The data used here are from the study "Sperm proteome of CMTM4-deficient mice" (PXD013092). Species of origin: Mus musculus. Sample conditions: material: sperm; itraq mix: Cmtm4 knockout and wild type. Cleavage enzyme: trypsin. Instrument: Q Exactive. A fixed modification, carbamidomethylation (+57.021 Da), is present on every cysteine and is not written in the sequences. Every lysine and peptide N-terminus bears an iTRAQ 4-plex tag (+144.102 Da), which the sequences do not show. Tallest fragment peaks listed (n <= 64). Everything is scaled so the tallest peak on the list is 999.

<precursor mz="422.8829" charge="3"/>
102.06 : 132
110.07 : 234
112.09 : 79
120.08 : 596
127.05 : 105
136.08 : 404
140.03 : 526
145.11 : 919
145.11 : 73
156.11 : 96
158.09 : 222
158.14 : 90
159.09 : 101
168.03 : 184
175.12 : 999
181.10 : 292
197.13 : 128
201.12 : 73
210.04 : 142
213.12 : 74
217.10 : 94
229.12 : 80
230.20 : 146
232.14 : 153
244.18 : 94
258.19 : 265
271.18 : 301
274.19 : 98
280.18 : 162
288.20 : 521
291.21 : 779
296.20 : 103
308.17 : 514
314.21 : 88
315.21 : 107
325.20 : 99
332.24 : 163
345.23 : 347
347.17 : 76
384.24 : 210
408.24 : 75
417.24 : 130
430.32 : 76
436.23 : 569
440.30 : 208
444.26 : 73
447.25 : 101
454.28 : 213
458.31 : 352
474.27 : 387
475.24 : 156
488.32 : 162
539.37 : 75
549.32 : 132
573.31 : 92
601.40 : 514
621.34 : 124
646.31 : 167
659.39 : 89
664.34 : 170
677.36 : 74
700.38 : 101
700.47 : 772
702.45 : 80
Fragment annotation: 175.12 = y1 +R | 288.20 = y2 +L | 417.24 = y3 +E | 474.27 = y4 +G | 621.34 = y5 +F | 258.19 = b1 +I | 315.21 = b2 +G | 475.24 = b3 +C | 646.31 = b5 +GN | 158.09 = y1-NH3 | 271.18 = y2-NH3 | 230.20 = a1 | 447.25 = a3 | 102.06 = immonium E | 112.09 = immonium R-NH3 | 120.08 = immonium F | 145.11 = intact tag
Top candidate: IGCGNFGELR
Match confidence: 99%
PTMs: only the fixed ones
Matched intensity: 36%
Backbone bonds with an ion: 8 of 9
Observed mass: 1265.627 Da
Order not shown by the fragments: G4-N5